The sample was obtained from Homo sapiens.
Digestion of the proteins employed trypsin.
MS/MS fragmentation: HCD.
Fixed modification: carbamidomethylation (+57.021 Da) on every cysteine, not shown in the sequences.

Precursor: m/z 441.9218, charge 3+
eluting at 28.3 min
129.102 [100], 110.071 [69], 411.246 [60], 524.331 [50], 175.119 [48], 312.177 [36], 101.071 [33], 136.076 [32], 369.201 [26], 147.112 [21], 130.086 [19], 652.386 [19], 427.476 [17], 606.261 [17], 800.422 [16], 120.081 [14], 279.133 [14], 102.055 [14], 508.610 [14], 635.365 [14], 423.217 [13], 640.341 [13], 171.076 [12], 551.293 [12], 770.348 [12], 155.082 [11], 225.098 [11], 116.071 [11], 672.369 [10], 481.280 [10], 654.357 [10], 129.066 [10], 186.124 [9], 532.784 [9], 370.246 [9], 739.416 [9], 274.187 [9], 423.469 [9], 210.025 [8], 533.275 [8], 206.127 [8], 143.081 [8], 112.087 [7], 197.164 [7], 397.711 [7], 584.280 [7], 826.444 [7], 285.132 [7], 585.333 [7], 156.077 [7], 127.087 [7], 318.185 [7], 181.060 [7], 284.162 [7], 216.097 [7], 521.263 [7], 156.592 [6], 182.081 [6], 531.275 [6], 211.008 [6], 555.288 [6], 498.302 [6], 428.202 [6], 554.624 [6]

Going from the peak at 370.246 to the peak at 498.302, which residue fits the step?
With a residue mass of 128.059, glutamine (Q) matches the gap of 128.056.

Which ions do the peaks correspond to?
175.119 -> y1 +R; 312.177 -> y2 +H; 156.592 -> y2^2; 411.246 -> y3 +V; 206.127 -> y3^2; 524.331 -> y4 +L; 652.386 -> y5 +Q; 739.416 -> y6 +S; 826.444 -> y7 +S; 370.246 -> b3 +KLQ; 498.302 -> b4 +Q; 585.333 -> b5 +S; 672.369 -> b6 +S; 800.422 -> b7 +Q; 635.365 -> y5-NH3; 318.185 -> y5-NH3^2; 532.784 -> y9-H2O^2; 533.275 -> y9-NH3^2; 481.280 -> b4-NH3; 284.162 -> b5-H2O^2; 654.357 -> b6-H2O; 216.097 -> QS internal; 101.071 -> immonium Q; 110.071 -> immonium H; 112.087 -> immonium R-NH3

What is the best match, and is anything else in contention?
KLQQSSQLVHR
Conf.: 99%

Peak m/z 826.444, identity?
The peak at m/z 826.444 is assigned to y7, which represents the last 7 residues (SSQLVHR), charge 1+.

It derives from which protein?
Interleukin-17 receptor E-like protein (IL17REL, Q6ZVW7), residues 319 to 329.